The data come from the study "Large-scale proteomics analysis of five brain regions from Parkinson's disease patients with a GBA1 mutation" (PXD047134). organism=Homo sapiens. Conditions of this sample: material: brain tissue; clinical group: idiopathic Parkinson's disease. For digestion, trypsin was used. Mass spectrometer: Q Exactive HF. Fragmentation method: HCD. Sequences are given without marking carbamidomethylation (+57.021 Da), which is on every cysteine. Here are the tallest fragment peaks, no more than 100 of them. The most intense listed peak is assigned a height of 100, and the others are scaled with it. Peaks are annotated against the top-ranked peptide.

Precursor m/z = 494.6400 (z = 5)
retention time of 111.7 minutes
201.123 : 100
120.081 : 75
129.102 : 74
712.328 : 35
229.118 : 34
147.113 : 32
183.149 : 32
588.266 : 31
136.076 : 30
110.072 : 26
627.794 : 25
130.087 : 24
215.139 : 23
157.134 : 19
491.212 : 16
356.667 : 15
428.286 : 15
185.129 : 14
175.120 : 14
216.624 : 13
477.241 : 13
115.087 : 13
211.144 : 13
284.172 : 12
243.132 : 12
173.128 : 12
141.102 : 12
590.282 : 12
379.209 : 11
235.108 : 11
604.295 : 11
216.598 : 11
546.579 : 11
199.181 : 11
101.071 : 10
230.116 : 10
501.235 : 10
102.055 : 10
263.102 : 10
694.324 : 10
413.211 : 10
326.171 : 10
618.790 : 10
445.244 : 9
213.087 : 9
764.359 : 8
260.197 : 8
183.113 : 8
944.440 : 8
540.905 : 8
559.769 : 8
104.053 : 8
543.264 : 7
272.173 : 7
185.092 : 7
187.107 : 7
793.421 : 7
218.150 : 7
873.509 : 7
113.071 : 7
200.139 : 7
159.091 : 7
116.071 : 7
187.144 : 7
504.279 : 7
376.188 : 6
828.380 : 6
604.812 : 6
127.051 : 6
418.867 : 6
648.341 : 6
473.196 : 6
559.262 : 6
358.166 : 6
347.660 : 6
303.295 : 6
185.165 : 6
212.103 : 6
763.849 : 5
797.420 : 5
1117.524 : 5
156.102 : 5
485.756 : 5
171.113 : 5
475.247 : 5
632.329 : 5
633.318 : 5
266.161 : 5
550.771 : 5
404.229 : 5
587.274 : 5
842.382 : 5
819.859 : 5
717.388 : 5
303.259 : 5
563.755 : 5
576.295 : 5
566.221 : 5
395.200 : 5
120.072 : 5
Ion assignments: imm(E) = 102.055, imm(H) = 110.072, imm(F) = 120.081, y1-H2O = 129.102, y1-NH3 = 130.087, imm(Y) = 136.076, y1 = 147.113, int. PI-CO = 183.149, int. PS = 185.092, a2 = 201.123, int. PI = 211.144, int. DP = 213.087, int. IE-CO = 215.139, b2 = 229.118, int. FD-CO = 235.108, int. IE = 243.132, int. FD = 263.102, y2-H2O = 266.161, y2 = 284.172, int. DPI = 326.171, y6-H2O 2+ = 347.660, y6 2+ = 356.667, b3 = 376.188, y3-H2O = 395.200, y3 = 413.211, y11 3+ = 418.867, b4-H2O = 473.196, b4 = 491.212, y10 2+ = 559.262, int. PSDEH = 566.221, b5 = 588.266, y15 3+ = 590.282, y11-H2O 2+ = 618.790, y11 2+ = 627.794, y6-H2O = 694.324, y6 = 712.328, y13 2+ = 763.849, y14-NH3 2+ = 819.859, y14 2+ = 828.380, y10 = 1117.524
Leading candidate: DLFDPIIEDR(+0.98)HGGYKPSDEHK - 90%
PTMs: citrullination on R10 | Precursor error: +1.1 ppm | Protein match: Creatine kinase B-type (CKB, P12277) | Residues: 87-107 | Measured neutral mass: 2468.164 Da